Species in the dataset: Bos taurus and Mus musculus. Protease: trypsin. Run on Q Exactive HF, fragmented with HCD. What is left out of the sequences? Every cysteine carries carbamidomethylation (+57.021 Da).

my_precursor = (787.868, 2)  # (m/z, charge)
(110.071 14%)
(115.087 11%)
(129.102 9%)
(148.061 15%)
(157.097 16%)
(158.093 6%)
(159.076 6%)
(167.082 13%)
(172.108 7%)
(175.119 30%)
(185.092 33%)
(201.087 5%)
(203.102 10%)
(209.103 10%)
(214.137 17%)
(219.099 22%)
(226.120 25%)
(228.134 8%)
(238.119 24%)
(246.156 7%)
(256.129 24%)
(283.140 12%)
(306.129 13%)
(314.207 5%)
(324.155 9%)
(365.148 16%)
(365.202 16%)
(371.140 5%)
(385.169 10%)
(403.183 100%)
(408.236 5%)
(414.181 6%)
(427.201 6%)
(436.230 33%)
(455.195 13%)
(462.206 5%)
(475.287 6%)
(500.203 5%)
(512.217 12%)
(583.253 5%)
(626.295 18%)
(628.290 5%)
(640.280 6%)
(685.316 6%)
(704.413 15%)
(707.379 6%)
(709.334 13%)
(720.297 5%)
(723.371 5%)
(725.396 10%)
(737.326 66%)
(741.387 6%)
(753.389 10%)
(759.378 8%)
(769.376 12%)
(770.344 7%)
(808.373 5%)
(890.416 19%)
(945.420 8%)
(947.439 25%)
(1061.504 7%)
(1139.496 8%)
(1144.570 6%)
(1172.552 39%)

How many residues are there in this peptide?
Its length is 15 residues.

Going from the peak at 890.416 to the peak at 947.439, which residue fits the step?
Difference 57.023, in line with glycine (G) (residue mass 57.021).

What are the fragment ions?
immonium H: 110.071
y1: 148.061
y2-H2O: 201.087
y2: 219.099
b2: 228.134
int(PSA-H2O): 238.119
int(PSA): 256.129
int(GPQ): 283.140
y3: 306.129
int(PPE): 324.155
y4-H2O: 385.169
y4: 403.183
a4: 408.236
int(MGPQ): 414.181
b4: 436.230
int(PPEM): 455.195
int(PPEMG): 512.217
b12-H2O^2: 626.295
y6: 628.290
int(PEMGPQ): 640.280
y7: 685.316
b7: 759.378
b8: 890.416
b9: 947.439
y11: 1139.496
b11: 1172.552

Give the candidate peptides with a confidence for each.
VQHAPPEMGPQPSAE, probability 0.99

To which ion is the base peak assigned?
The signal at m/z 403.183 corresponds to y4, namely the last 4 residues (PSAE), charge 1+.

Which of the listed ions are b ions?
b2, b4, b7, b8, b9 and b11.

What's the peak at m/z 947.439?
The ion observed at m/z 947.439 is b9. It represents the first 9 residues (VQHAPPEMG), charge 1+.